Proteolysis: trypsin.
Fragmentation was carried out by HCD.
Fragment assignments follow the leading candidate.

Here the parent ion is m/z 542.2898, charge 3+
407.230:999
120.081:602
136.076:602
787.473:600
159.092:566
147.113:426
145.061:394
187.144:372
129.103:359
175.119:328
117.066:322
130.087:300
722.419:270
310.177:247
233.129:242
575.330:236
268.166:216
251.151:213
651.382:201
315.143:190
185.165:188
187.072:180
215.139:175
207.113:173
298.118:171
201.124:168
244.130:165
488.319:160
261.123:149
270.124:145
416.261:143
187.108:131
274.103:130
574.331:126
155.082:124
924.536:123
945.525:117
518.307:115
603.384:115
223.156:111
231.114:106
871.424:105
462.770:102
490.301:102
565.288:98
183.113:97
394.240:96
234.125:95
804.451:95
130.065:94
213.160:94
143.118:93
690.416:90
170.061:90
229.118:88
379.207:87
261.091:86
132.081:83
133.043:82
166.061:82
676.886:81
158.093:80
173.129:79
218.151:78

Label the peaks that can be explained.
y3 at 407.230 | immonium Y at 136.076 | y7 at 787.473 | immonium W at 159.092 | y1 at 147.113 | b2 at 145.061 | y1-18 at 129.103 | a2 at 117.066 | y1-17 at 130.087 | y2 at 310.177 | internal PGI at 268.166 | b3 at 274.103 | y8 at 924.536 | y8^2+ at 462.770 | internal WQLH at 565.288 | y7^2+ at 394.240 | y6 at 690.416 | internal QLH at 379.207

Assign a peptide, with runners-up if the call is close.
SGEWQLHPGIIPYK
Assignment confidence: near certain, 99%

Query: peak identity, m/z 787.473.
Assignment for m/z 787.473: y7, i.e. the last 7 residues (PGIIPYK), charge 1+.

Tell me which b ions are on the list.
b2 and b3.

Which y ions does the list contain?
y1, y2, y3, y6, y7 and y8.